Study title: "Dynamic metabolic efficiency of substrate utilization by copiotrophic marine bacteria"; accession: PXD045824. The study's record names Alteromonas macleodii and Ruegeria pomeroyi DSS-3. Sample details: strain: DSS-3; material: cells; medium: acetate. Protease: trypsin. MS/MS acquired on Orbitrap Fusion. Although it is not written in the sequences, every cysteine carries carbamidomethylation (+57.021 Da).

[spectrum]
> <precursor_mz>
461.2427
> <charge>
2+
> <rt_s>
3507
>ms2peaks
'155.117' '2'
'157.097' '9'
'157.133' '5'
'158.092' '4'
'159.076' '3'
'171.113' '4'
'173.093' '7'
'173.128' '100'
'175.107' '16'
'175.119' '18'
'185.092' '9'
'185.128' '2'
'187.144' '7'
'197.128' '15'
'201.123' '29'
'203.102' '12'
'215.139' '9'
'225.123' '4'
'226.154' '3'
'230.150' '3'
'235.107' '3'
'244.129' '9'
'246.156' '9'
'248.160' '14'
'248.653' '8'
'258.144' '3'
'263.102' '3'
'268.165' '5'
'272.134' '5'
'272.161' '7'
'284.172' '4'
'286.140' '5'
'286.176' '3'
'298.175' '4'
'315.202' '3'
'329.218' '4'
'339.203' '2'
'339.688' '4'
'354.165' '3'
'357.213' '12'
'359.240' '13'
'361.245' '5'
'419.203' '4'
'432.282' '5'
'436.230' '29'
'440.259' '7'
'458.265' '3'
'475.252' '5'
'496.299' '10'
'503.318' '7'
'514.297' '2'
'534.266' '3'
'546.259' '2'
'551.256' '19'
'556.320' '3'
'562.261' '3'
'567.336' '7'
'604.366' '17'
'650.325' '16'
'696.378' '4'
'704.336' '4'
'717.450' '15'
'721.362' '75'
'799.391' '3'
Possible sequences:
  TVAVDFNR - 0.99
Monoisotopic mass: 920.4716 Da | Matched intensity: 51% | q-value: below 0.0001 | Protein match: Rhamnosyl transferase (SPO3502, Q5LMR1) | Residues the ladder does not order: T1-V2, F6-N7
Interpreted peaks: 173.128 -> a2 | 721.362 -> y6 | 436.230 -> y3 | 201.123 -> b2 | 551.256 -> y4 | 175.119 -> y1 | 650.325 -> y5 | 272.161 -> b3 | 272.134 -> y2-NH3 | 286.140 -> int AVD | 158.092 -> y1-NH3 | 419.203 -> y3-NH3 | 171.113 -> int VA | 704.336 -> y6-NH3 | 235.107 -> int DF-CO | 263.102 -> int DF